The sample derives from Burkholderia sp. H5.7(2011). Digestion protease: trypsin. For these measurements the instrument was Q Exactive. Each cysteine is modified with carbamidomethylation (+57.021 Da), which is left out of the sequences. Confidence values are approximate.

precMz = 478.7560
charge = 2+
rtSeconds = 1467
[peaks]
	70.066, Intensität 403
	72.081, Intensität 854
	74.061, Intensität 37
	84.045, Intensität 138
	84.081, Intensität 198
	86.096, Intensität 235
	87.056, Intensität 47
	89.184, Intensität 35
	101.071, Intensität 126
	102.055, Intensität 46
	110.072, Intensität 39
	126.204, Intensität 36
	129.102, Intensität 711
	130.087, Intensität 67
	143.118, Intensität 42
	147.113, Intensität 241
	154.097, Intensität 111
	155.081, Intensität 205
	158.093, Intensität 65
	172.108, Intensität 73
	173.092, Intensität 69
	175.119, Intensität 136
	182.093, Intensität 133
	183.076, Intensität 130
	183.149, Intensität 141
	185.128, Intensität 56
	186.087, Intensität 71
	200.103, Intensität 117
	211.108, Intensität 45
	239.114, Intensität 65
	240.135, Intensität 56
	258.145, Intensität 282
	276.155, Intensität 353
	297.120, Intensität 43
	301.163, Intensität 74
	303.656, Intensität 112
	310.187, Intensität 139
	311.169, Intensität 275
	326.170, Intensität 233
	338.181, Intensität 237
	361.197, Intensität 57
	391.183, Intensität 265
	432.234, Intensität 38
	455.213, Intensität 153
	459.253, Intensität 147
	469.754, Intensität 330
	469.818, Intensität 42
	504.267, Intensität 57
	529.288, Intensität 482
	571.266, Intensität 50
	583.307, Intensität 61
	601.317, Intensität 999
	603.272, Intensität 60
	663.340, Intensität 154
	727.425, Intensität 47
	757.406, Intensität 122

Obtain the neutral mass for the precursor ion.
The expression (m/z − 1.00728) × 2 evaluates to 955.497 Da.

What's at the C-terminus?
Lysine (K)

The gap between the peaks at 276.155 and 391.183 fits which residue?
The match is aspartate (D): gap 115.028, residue mass 115.027.

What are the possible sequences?
* QAGVPLDEK [99%]

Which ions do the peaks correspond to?
601.317 [y5], 72.081 [imm. V], 129.102 [y1-H2O], 70.066 [imm. P], 276.155 [y2], 469.754 [parent-H2O^2], 258.145 [y2-H2O], 391.183 [y3], 147.113 [y1], 338.181 [b4-H2O], 86.096 [imm. L/I], 326.170 [internal PLD], 84.081 [imm. K-NH3], 663.340 [b7-H2O], 455.213 [internal PLDE], 84.045 [imm. E-H2O], 182.093 [b2-H2O], 183.076 [b2-NH3], 101.071 [a1], 757.406 [y7], 200.103 [b2], 301.163 [y5^2], 172.108 [a2], 130.087 [y1-NH3], 239.114 [b3-H2O], 583.307 [y5-H2O], 504.267 [y4], 102.055 [imm. E]

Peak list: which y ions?
y1, y2, y3, y4, y5 and y7.

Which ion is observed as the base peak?
m/z 601.317, ion y5, the last 5 residues (PLDEK), charge 1+.

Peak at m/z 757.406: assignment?
At m/z 757.406 the ion is y7, which denotes the last 7 residues (GVPLDEK), charge 1+.